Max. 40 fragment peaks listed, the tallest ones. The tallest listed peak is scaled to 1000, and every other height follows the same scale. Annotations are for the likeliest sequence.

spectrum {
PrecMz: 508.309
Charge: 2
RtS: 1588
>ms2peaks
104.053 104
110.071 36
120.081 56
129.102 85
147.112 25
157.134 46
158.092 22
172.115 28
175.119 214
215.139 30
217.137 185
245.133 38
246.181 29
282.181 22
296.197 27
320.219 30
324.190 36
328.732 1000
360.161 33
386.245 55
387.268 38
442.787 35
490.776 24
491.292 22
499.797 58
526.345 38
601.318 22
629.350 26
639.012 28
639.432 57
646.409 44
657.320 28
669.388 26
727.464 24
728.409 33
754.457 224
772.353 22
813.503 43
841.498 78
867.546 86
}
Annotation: 328.73 (y5++), 754.46 (y6-NH3), 175.12 (y1), 217.14 (a2), 104.05 (Imm-M), 867.55 (y7-NH3), 841.50 (b7), 499.80 (parent-NH3++), 639.43 (y5-NH3), 386.25 (y6++), 813.50 (a7), 245.13 (b2), 387.27 (y3), 526.35 (y4-NH3), 442.79 (y7++), 360.16 (b3), 728.41 (b6), 320.22 (y5-NH3++), 629.35 (b5), 158.09 (y1-NH3)
Putative peptide: MLDIRVIR (firm, 99%)
Mods: none | Chemical formula: C44H82N14O11S | Monoisotopic mass: 1014.6008 Da | Matched intensity: 78% | Organism: Akkermansia muciniphila | Precursor neutral mass: 1014.603 Da | Residues whose order the peaks leave open: I4-R5

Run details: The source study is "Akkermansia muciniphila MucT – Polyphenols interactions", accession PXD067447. The sample was taken from Akkermansia muciniphila ATCC BAA-835. Conditions of this sample: strain: MucT (ATCC BAA-835); material: cells; medium: basal medium; treatment: vehicle control; time: 21 h. The digest was prepared with trypsin. Measured on Orbitrap Exploris 480 (HCD).